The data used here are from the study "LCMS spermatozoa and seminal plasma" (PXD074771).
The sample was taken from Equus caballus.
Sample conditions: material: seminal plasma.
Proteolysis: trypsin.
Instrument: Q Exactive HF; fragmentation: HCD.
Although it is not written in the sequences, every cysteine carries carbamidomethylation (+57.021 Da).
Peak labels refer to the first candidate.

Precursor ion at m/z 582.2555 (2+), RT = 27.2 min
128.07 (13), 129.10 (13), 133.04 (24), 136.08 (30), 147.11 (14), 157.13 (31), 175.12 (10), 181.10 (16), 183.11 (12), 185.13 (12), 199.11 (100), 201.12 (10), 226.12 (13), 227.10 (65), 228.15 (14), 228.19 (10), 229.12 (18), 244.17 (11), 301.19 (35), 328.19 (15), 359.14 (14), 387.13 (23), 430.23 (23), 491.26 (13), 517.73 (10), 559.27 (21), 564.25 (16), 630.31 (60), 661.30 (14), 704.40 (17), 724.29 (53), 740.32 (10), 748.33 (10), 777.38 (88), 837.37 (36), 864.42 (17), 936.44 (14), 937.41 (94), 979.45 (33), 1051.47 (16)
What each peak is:
* 147.11 = y1 +K
* 244.17 = y2 +P
* 301.19 = y3 +G
* 430.23 = y4 +E
* 559.27 = y5 +E
* 630.31 = y6 +A
* 777.38 = y7 +F
* 937.41 = y8 +C
* 227.10 = b2 +(+26.02)-EA
* 387.13 = b3 +C
* 129.10 = y1-H2O
* 128.07 = a1
* 199.11 = a2
* 359.14 = a3
* 133.04 = imm(C(cam))
Top candidate: (+26.02)-EACFAEEGPK
Estimated probability: 0.85
Modifications: an acetaldehyde adduct on the N-terminus
Calculated mass: 1162.4965 Da
Precursor mass error: -0.0 ppm
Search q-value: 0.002
From protein: Albumin (ALB, P35747)
Species: Equus caballus
Measured neutral mass: 1162.496 Da
Order not shown by the fragments: E1-A2